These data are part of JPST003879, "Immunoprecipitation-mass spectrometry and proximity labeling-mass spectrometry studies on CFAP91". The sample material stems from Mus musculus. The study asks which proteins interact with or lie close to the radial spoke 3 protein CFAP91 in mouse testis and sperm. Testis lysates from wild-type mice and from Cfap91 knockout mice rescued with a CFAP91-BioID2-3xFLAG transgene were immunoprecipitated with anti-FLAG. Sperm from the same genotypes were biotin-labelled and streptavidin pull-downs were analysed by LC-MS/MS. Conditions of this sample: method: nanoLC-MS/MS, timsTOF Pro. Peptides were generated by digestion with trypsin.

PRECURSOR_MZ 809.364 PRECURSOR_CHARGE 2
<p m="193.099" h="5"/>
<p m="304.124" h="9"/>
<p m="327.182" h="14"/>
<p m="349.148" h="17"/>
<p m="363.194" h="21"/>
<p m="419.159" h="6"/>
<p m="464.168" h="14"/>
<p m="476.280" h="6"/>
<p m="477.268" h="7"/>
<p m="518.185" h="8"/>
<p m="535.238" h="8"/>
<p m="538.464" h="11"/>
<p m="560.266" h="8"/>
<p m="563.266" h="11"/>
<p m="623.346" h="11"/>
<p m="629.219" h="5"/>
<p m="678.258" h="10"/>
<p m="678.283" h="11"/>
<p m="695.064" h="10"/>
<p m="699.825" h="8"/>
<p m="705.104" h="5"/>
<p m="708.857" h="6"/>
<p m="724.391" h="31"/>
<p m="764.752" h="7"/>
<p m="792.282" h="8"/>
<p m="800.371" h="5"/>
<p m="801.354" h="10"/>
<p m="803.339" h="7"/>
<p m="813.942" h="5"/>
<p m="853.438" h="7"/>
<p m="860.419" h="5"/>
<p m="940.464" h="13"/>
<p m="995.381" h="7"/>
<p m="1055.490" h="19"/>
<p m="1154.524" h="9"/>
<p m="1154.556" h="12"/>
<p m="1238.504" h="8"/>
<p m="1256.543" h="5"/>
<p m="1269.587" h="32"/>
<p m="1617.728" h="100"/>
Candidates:
- (cam)-YQDVDSETFISTR (confidence 70%)
- something unlisted (confidence 30%)
Neutral mass: 1616.713 Da
Fragment matches: a1 = 193.10, b2 = 349.15, y3 = 363.19, b3 = 464.17, y4 = 476.28, y5 = 623.35, b5 = 678.26, y6 = 724.39, precursor-H2O(2+) = 800.37, y7 = 853.44, y8 = 940.46, b8 = 995.38, y9 = 1055.49, y10 = 1154.56, b10-NH3 = 1238.50, y11 = 1269.59, precursor = 1617.73